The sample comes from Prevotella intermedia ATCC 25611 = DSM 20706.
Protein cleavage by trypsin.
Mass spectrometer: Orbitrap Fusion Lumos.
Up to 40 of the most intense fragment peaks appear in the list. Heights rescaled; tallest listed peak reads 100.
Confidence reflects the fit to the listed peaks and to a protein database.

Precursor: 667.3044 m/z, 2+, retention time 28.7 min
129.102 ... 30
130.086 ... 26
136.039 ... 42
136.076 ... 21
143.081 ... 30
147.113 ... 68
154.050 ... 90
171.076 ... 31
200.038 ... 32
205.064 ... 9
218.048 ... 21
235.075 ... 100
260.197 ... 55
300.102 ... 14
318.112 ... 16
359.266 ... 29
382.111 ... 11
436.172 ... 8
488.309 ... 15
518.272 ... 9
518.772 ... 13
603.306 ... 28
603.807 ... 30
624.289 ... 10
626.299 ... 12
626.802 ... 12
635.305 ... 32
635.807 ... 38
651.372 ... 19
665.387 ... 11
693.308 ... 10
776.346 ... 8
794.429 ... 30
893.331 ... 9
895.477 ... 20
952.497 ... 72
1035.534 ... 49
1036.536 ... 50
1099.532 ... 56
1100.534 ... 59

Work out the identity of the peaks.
{"147.113": "y1", "260.197": "y2", "359.266": "y3", "488.309": "y4", "651.372": "y5", "952.497": "y8", "1099.532": "y9", "235.075": "b2", "382.111": "b3", "129.102": "y1-H2O", "130.086": "y1-NH3", "1035.534": "y9-CH4SO", "171.076": "b2-CH4SO", "318.112": "b3-CH4SO", "635.305": "prec-CH4SO++", "136.076": "Imm-Y", "635.807": "prec-CH4SO++ iso1", "1036.536": "y9-CH4SO iso1", "1100.534": "y9 iso1"}

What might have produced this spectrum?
{"SM[+15.9949]M[+15.9949]ATEYEVIK": 0.99}

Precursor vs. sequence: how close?
Calculated m/z 667.3043 implies an error of +0.1 ppm.

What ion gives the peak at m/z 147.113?
The ion y1 accounts for m/z 147.113: the last residue (K), charge 1+.